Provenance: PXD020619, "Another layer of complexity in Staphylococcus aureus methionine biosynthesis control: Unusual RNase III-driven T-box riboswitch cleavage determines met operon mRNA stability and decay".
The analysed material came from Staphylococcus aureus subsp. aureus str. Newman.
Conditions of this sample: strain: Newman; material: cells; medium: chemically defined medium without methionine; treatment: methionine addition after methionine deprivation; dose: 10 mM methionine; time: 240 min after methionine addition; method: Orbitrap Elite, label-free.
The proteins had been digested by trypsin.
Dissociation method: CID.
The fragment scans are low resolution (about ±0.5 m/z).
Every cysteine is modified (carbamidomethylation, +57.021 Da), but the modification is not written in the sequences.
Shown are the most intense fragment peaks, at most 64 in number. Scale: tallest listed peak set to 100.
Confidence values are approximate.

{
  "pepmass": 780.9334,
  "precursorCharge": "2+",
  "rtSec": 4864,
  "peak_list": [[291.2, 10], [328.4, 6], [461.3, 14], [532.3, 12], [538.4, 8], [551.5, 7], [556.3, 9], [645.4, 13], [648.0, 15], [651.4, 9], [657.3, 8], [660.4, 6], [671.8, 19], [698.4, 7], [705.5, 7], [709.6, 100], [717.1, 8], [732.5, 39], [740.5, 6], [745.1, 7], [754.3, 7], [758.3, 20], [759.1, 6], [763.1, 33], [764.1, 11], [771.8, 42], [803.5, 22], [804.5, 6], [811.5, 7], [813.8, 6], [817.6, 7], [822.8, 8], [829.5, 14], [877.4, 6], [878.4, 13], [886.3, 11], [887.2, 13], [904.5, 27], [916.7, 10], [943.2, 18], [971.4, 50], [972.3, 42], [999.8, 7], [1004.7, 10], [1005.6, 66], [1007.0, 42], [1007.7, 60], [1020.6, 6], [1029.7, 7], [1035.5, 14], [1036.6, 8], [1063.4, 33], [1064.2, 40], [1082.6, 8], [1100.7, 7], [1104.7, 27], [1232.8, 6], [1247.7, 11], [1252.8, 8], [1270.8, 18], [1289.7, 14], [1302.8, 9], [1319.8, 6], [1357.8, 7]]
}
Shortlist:
1. GALSQVTTASLAGISGK 0.99
Mods: none | Chemical formula: C66H117N19O24 | Theoretical neutral mass: 1559.8519 Da | Share of listed intensity explained: 41% | Backbone bonds with an ion: 13 of 16 | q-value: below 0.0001
Fragment matches:
y3 291.2
y5 461.3
y6 532.3
b6-18 538.4
b6 556.3
y7 645.4
y14-18^2 651.4
b7 657.3
y14^2 660.4
y15^2 717.1
y8 732.5
b8-18 740.5
b8 758.3
parent-18^2 771.8
y9 803.5
y9 M+1 804.5
b9-18 811.5
b9 829.5
y10 904.5
y11 1005.6
b11 1029.7
b12-18 1082.6
b12 1100.7
y12 1104.7
y13 1232.8
b14-18 1252.8
b14 1270.8
y14-17 1302.8
y14 1319.8
b15 1357.8